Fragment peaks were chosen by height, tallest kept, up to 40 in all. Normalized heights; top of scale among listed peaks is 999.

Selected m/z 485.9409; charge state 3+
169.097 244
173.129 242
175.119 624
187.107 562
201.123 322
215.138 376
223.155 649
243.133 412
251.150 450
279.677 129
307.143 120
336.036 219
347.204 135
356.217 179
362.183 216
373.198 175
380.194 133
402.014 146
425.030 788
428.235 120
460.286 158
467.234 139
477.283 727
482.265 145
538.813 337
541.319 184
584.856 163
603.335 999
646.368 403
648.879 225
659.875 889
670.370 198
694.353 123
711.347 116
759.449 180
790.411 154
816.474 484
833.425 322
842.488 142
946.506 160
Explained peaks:
175.119 → y(1) +R
279.677 → y(4)²⁺ +INR
538.813 → y(8)²⁺
603.335 → y(9)²⁺ +E
659.875 → y(10)²⁺ +L
251.150 → b(2) +HL
380.194 → b(3) +E
428.235 → y(3)-NH3
541.319 → y(4)-NH3
833.425 → y(6)-NH3
946.506 → y(7)-NH3
362.183 → b(3)-H2O
223.155 → a(2)
215.138 → int LE-CO
243.133 → int LE
356.217 → int LEI
Candidate: HLEIIYEINRR [confident, 99%]
Mods: none
Monoisotopic mass: 1454.7994 Da
Error: +1.0 ppm
Intensity explained: 49%
Measured neutral mass: 1454.801 Da

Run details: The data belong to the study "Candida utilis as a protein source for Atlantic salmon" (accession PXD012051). The sample was obtained from Salmo salar. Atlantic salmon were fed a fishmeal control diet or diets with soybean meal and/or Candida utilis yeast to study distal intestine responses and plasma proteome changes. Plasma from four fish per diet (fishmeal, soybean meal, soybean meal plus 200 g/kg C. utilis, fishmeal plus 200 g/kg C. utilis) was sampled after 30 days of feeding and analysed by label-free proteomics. Experimental condition: material: blood plasma. Proteins were digested with trypsin. Instrument for these spectra: Q Exactive.